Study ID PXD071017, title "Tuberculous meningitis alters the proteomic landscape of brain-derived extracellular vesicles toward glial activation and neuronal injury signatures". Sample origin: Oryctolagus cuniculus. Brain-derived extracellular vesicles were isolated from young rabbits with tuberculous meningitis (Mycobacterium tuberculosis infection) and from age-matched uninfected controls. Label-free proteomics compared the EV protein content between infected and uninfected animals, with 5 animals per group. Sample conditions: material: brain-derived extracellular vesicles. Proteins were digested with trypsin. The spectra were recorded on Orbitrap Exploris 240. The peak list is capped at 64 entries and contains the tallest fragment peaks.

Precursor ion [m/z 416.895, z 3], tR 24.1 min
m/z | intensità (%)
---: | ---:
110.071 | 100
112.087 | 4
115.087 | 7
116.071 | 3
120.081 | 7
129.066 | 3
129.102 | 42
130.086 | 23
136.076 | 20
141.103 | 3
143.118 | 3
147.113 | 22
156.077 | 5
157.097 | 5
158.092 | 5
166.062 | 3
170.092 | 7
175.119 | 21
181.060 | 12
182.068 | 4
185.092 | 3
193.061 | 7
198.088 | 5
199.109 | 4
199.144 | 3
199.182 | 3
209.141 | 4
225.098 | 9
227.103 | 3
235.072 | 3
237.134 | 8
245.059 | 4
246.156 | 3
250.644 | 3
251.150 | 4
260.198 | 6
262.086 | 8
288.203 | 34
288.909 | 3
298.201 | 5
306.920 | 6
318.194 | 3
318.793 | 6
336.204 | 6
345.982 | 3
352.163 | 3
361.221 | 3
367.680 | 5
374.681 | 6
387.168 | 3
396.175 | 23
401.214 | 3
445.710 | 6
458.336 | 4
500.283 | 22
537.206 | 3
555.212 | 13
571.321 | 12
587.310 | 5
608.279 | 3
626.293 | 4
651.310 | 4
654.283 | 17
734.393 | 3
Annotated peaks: imm H (110.071); y_1-H2O (129.102); y_1-NH3 (130.086); y_1 (147.113); int. VV (199.144); int. VH-CO (209.141); b_2 (225.098); int. VH (237.134); y_2 (260.198); y_5++ (298.201); int. VHV (336.204); int. DVH (352.163); b_7-H2O++ (387.168); b_7++ (396.175); b_8++ (445.710); y_4 (458.336); b_5-H2O (537.206); b_5 (555.212); a_6 (626.293); b_6 (654.283)
Candidates, best first:
1. HSSQDVHVVLK - 99%
Matched intensity: 52% | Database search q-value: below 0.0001 | Source protein: NSFL1 cofactor p47 (NSFL1C, G1T3Z2) | Location: 178-188 | Taxon: Oryctolagus cuniculus | Order not fixed by the main ion series: H1-S2, S3-D5